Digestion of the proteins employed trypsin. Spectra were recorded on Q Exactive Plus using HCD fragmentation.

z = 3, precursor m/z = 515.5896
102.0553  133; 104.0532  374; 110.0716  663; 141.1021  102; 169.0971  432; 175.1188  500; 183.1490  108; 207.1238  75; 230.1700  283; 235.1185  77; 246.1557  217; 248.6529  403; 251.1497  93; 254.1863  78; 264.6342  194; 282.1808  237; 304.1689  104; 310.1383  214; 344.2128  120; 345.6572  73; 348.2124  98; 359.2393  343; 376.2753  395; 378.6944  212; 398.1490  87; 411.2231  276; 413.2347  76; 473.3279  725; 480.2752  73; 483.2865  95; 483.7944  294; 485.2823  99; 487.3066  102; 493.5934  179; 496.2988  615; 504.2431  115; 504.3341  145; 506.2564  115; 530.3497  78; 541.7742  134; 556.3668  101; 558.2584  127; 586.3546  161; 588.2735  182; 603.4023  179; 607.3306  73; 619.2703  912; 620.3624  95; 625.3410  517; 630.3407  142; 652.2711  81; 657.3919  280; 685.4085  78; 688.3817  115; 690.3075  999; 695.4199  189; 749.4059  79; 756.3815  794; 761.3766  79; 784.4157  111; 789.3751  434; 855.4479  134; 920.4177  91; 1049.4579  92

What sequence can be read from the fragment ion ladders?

The precursor sits at m/z 515.5896 with charge 3+, so the neutral mass is 1543.747 Da.

For the y series, read from the C-terminus and start from water plus a proton (19.018):
y1 175.1188: +156.1010 = R
y2 246.1557: +71.0369 = A
y3 359.2393: +113.0836 = L/I
y4 496.2988: +137.0595 = H
y5 625.3410: +129.0422 = E
y6 756.3815: +131.0405 = M
y7 855.4479: +99.0664 = V
Step from the final y ion to the whole peptide (MH+): 689.31 = residues not identified by this step

Reading the b ions from the N-terminus, with a proton (1.007) as the start:
b1 344.2128: +343.2055 = N with the terminal +229.16
b2 504.2431: +160.0303 = C(+57.02)
b3 619.2703: +115.0272 = D
b4 690.3075: +71.0372 = A
b5 789.3751: +99.0676 = V
b6 920.4177: +131.0426 = M
b7 1049.4579: +129.0402 = E

The peptide comes out as [+229.1629]-NC[+57.0215]DAVMEHLAR, calculated mass 1543.744 Da. The steps do not tell L from I, so the letters chosen there are not shown by the ladders.

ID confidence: very strong
Fragment matches:
- 690.3075: b4
- 619.2703: b3
- 756.3815: y6
- 110.0716: imm. H
- 496.2988: y4
- 625.3410: y5
- 175.1188: y1
- 789.3751: b5
- 248.6529: y4^2
- 104.0532: imm. M
- 359.2393: y3
- 230.1700: tag ion
- 246.1557: y2
- 378.6944: y6^2
- 855.4479: y7
- 102.0553: imm. E
- 344.2128: b1
- 504.2431: b2
- 304.1689: y5-H2O^2
- 251.1497: int. HL
- 1049.4579: b7
- 920.4177: b6
- 398.1490: int. MEH
- 761.3766: a5
- 607.3306: y5-H2O